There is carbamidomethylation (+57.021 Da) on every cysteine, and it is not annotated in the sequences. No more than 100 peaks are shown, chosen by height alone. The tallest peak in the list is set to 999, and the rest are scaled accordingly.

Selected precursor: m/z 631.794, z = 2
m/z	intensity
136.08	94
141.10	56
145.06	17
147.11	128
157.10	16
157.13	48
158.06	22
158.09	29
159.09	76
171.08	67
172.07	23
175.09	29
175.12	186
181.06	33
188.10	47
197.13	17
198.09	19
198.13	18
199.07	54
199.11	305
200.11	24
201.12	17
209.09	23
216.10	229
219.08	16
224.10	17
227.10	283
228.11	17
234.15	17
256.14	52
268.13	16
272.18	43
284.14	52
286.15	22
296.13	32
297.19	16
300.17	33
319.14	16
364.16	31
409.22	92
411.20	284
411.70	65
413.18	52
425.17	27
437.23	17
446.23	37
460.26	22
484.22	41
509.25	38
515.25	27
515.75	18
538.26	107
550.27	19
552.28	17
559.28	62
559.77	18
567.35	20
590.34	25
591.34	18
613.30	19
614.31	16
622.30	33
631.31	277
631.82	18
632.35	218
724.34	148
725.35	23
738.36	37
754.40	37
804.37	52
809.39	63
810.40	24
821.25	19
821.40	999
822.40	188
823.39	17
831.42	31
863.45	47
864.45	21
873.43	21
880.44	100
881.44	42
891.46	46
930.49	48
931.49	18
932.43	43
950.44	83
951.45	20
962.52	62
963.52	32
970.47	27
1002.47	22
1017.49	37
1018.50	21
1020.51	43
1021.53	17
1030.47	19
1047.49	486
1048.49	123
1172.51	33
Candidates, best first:
1) TNPEPWEAYR | 99%
Modified residues: none; Elemental formula: C57H79N15O18; Theoretical neutral mass: 1261.5728 Da; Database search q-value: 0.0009
Peak identities:
- imm(Y), 136.08
- y1-NH3, 158.09
- imm(W), 159.09
- y1, 175.12
- a2, 188.10
- b2-H2O, 198.09
- b2-NH3, 199.07
- int. PE-CO, 199.11
- b2, 216.10
- int. PE, 227.10
- int. PE iso1, 228.11
- int. PW-CO, 256.14
- int. PW, 284.14
- b3-NH3, 296.13
- y3, 409.22
- y6++, 411.20
- y6++ iso1, 411.70
- int. EPW, 413.18
- b4-NH3, 425.17
- int. PWEA, 484.22
- y8-H2O++, 515.25
- y8-H2O++ iso1, 515.75
- y4, 538.26
- y5, 724.34
- y5 iso1, 725.35
- y6-NH3, 804.37
- y6, 821.40
- y6 iso1, 822.40
- y7-H2O, 932.43
- y7, 950.44
- y8-NH3, 1030.47
- y8, 1047.49
- y8 iso1, 1048.49

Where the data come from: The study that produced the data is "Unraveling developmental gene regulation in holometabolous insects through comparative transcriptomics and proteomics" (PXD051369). The biological material was derived from Bombyx mori. Conditions of this sample: material: whole animal; time: pupa, day 3 post-pupation; stage: pupa. The digestion used trypsin. Peptides were fragmented with HCD and the spectra were recorded on Orbitrap Exploris 480.